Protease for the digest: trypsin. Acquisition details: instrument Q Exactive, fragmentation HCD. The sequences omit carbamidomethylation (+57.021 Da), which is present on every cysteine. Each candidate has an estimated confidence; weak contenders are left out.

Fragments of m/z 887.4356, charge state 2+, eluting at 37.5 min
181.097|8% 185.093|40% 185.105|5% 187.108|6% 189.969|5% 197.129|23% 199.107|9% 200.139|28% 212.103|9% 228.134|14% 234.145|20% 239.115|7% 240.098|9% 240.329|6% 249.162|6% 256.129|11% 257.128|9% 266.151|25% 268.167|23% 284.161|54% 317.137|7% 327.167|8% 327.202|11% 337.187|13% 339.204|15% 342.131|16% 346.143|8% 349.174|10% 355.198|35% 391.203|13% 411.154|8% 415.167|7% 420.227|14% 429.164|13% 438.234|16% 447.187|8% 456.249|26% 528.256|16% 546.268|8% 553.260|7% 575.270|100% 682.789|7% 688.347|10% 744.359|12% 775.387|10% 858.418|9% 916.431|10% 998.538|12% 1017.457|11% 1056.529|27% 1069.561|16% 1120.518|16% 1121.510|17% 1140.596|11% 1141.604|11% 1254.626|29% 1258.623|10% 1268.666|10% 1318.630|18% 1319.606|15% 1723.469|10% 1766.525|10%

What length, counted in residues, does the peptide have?
Peptide length = 17 residues.

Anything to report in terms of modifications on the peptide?
Yes, specifically oxidation on M10.

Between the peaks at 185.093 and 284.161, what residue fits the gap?
A difference of 99.068 is observed; it matches valine (V), residue mass 99.068.

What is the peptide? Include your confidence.
SPVATPTPTM[+15.9949]SLPEDSK
Match confidence: 99%
Alternative assignments: n/a

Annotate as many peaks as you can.
234.145 is y2, 349.174 is y3, 575.270 is y5, 688.347 is y6, 775.387 is y7, 1120.518 is y10, 1318.630 is y12, 185.093 is b2, 284.161 is b3, 355.198 is b4, 456.249 is b5, 858.418 is y8-CH4SO, 1056.529 is y10-CH4SO, 1254.626 is y12-CH4SO, 266.151 is b3-H2O, 337.187 is b4-H2O, 438.234 is b5-H2O, 327.202 is a4, 181.097 is internal-TP-H2O, 197.129 is internal-PV, 199.107 is internal-TP, 268.167 is internal-PVA, 342.131 is internal-PED, 346.143 is internal-PTM[+15.9949], 429.164 is internal-PEDS

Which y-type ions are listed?
y2, y3, y5, y6, y7, y10 and y12.